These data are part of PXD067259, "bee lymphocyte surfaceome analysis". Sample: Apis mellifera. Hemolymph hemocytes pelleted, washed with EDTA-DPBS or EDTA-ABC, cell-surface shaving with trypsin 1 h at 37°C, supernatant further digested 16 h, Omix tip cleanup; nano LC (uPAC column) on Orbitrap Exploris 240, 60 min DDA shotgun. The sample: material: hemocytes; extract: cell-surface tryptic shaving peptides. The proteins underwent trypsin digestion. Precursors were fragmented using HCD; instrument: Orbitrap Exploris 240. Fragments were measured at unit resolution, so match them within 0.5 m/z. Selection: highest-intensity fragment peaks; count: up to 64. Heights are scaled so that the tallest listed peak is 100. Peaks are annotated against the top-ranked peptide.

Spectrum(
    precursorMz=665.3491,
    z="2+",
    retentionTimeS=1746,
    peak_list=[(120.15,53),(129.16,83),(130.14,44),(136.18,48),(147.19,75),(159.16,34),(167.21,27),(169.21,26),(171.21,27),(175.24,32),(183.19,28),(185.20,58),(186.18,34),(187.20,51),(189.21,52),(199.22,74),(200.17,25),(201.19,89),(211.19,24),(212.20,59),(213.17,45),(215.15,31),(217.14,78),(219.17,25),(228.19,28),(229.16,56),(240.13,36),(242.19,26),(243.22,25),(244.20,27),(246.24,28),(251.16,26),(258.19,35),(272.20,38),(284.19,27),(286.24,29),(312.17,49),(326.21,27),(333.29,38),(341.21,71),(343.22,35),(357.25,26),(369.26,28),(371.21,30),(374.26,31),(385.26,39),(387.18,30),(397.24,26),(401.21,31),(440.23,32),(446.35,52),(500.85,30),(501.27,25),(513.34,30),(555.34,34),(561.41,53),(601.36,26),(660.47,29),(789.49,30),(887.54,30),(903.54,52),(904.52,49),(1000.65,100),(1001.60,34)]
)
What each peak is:
mz,ion
129.16,y_1-H2O
147.19,y_1
189.21,a_2
217.14,b_2
228.19,y_2-H2O
246.24,y_2
312.17,b_3-H2O
333.29,y_3
446.35,y_4
500.85,y_9^2
561.41,y_5
660.47,y_6
789.49,y_7
903.54,y_8
1000.65,y_9
1001.60,y_9 M+1
Candidate: DTLPNEVDLSVK (near certain)
PTMs: none; Elemental formula: C57H96N14O22; Error: +1.0 ppm; Backbone bonds with an ion: 10 of 11; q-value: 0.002; From protein: Proteasome subunit alpha type (552654, A0A7M7IKN3); Protein positions: 197-208; Order not shown by the fragments: D1-T2